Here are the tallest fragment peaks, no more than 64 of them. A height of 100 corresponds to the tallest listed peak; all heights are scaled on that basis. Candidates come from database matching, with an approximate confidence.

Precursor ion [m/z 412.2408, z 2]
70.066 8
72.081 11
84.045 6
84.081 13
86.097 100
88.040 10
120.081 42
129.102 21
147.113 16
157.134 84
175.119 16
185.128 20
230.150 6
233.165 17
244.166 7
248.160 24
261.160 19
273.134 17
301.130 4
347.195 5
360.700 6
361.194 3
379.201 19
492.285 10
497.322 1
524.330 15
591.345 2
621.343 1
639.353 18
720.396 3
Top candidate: ALFLMTK
Conf.: near certain, 99%
Theoretical neutral mass: 822.4673 Da | Intensity explained: 79% | Cleavages seen: 5 of 6 | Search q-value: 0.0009
Identified fragments: [(147.113, "y1"), (248.160, "y2"), (379.201, "y3"), (492.285, "y4"), (639.353, "y5"), (185.128, "b2"), (129.102, "y1-18"), (230.150, "y2-18"), (361.194, "y3-18"), (621.343, "y5-18"), (157.134, "a2"), (233.165, "internal-LF-28"), (261.160, "internal-LF"), (84.081, "imm(K-17)"), (86.097, "imm(L/I)"), (120.081, "imm(F)")]

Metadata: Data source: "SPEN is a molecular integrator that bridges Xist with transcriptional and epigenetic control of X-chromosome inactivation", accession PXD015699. The biological material was derived from Mus musculus. The sample: material: nuclear extract; extract: GFP-trap immunoprecipitate. Proteins were digested with trypsin. Spectra were recorded on Q Exactive HF-X using HCD fragmentation.